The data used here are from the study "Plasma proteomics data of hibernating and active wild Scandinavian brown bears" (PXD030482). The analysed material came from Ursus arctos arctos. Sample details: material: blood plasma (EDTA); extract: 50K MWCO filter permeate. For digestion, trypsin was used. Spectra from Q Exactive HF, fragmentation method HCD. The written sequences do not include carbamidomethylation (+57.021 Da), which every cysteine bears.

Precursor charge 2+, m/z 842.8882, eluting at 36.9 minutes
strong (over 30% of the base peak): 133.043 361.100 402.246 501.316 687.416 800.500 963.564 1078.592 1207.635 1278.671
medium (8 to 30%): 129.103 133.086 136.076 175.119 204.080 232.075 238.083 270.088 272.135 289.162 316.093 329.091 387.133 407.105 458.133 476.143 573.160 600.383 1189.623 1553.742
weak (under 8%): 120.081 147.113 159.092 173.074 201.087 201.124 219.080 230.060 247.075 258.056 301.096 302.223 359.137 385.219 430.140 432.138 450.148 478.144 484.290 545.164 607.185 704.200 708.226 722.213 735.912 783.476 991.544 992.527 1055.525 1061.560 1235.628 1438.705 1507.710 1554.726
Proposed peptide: MS(+27.99)CAEDYLSVVLNR
Est. probability: 0.65
Competing matches: (+27.99)-MSCAEDYLSVVLNR (prob. 0.25)
The peaks do not settle the modification site.
Measured neutral mass: 1683.762 Da
Peak labels for the leading candidate: Imm-C(cam) (133.043); Imm-Y (136.076); y_1 (175.119); internal AE (201.087); internal LS (201.124); internal CA-CO (204.080); a_2 (219.080); internal CA (232.075); b_2 (247.075); y_2-NH3 (272.135); y_2 (289.162); y_3-NH3 (385.219); y_3 (402.246); b_3 (407.105); a_4 (450.148); internal S(+27.99)CAE (476.143); b_4 (478.144); y_4-NH3 (484.290); y_4 (501.316); y_5 (600.383); b_5 (607.185); y_6 (687.416); b_6-H2O (704.200); b_6 (722.213); y_7-NH3 (783.476); y_7 (800.500); y_8 (963.564); y_9-NH3 (1061.560); y_9 (1078.592); y_10-H2O (1189.623); y_10 (1207.635); y_11 (1278.671); y_12 (1438.705); y_13 (1553.742)